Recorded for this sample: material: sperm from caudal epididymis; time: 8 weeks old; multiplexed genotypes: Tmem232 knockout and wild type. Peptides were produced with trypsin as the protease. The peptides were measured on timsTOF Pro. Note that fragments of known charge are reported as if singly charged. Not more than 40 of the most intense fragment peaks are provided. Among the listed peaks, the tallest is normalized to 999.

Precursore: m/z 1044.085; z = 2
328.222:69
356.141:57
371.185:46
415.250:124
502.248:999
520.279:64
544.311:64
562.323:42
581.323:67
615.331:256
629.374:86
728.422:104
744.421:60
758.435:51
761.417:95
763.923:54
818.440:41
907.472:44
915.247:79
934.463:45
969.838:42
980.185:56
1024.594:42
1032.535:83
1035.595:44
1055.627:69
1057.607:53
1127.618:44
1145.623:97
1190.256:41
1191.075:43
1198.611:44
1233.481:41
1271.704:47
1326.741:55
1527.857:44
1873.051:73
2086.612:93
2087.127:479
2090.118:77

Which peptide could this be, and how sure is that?
TLLSFAQGDVLTLLIPEEK, almost certain

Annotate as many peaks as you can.
328.22 b3 | 356.14 internal PEE | 415.25 b4 | 502.25 y4 | 544.31 b5-H2O | 562.32 b5 | 615.33 y5 | 728.42 y6 | 761.42 b7 | 818.44 b8 | 1032.54 b10 | 1055.63 y9 | 1127.62 b11-H2O | 1145.62 b11 | 1326.74 y12 | 1873.05 y17

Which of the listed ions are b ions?
b3, b4, b5, b7, b8, b10 and b11.